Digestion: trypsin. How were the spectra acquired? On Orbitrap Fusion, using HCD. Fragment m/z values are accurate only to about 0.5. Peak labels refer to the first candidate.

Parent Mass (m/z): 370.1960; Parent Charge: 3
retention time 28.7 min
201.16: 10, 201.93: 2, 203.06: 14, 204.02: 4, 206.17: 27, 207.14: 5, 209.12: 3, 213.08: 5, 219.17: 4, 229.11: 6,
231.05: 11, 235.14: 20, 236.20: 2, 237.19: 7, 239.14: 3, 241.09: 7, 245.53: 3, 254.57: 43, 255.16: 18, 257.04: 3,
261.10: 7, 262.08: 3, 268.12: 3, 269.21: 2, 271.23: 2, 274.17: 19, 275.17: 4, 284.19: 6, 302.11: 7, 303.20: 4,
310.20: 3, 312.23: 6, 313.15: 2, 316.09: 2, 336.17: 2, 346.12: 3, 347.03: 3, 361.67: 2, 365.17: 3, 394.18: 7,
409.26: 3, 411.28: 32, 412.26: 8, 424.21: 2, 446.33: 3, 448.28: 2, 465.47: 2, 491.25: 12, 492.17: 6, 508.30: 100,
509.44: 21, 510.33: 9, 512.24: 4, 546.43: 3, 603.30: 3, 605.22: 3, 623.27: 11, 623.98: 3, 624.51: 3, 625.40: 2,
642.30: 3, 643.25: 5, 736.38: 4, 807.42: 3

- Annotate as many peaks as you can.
  274.17: y2 +VR | 411.28: y3 +H | 206.17: y3²⁺ | 508.30: y4 +P | 254.57: y4²⁺ | 623.27: y5 +D | 736.38: y6 +L | 807.42: y7 +A | 302.11: b3 +ATE | 491.25: y4-NH3 | 412.26: y3 iso1 | 509.44: y4 iso1

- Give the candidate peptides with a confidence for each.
  ATEALDPHVR [99%]

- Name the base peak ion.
  Peak at m/z 508.30, assigned y4: the last 4 residues (PHVR), charge 1+.

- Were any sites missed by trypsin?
  No.

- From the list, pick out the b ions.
  b3.